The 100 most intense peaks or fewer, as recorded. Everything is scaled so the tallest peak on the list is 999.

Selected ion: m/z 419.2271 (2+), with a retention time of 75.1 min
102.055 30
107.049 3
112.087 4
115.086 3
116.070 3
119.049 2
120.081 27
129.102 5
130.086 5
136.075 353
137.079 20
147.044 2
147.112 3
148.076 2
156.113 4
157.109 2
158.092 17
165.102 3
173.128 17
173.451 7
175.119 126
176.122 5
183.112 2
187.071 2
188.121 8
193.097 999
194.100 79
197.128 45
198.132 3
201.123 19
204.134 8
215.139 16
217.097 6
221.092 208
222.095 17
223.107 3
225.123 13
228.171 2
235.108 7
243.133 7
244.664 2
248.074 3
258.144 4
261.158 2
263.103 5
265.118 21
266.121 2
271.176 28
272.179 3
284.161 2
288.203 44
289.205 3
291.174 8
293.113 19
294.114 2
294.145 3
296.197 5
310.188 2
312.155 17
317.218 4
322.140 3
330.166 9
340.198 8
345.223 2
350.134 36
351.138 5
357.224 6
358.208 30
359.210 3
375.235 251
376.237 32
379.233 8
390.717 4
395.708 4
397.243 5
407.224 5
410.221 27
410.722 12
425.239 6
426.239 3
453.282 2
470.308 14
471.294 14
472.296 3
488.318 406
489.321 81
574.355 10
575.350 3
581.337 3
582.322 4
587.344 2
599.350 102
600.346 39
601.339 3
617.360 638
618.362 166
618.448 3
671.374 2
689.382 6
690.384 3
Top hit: GYELSLR
Confidence: very high, 99%
Bond coverage: 6 of 6
Explained peaks: 175.119 (y1 +R), 288.203 (y2 +L), 375.235 (y3 +S), 488.318 (y4 +L), 244.664 (y4(2+)), 617.360 (y5 +E), 390.717 (y6(2+) +Y), 221.092 (b2 +GY), 350.134 (b3 +E), 157.109 (y1-H2O), 158.092 (y1-NH3), 271.176 (y2-NH3), 357.224 (y3-H2O), 358.208 (y3-NH3), 470.308 (y4-H2O), 471.294 (y4-NH3), 599.350 (y5-H2O), 193.097 (a2), 322.140 (a3), 410.221 (p-H2O(2+)), 173.128 (int(LS-CO)), 183.112 (int(LS-H2O)), 201.123 (int(LS)), 215.139 (int(EL-CO)), 225.123 (int(EL-H2O)), 243.133 (int(EL)), 265.118 (int(YE-CO)), 293.113 (int(YE)), 312.155 (int(ELS-H2O)), 330.166 (int(ELS)), 102.055 (E immonium), 112.087 (R-NH3 immonium), 136.075 (Y immonium), 137.079 (Y immonium iso1), 176.122 (y1 iso1), 194.100 (a2 iso1), 222.095 (b2 iso1), 266.121 (int(YE-CO) iso1), 272.179 (y2-NH3 iso1), 289.205 (y2 iso1), 294.114 (int(YE) iso1), 351.138 (b3 iso1), 359.210 (y3-NH3 iso1), 376.237 (y3 iso1), 410.722 (p-H2O(2+) iso1), 472.296 (y4-NH3 iso1), 489.321 (y4 iso1), 618.362 (y5 iso1)

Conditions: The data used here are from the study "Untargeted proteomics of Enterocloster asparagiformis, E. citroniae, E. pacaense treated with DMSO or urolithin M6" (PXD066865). Sample details: material: cell lysate; treatment: vehicle (DMSO); time: 4 h. Proteins were subjected to digestion with trypsin. The instrument used was Orbitrap Fusion.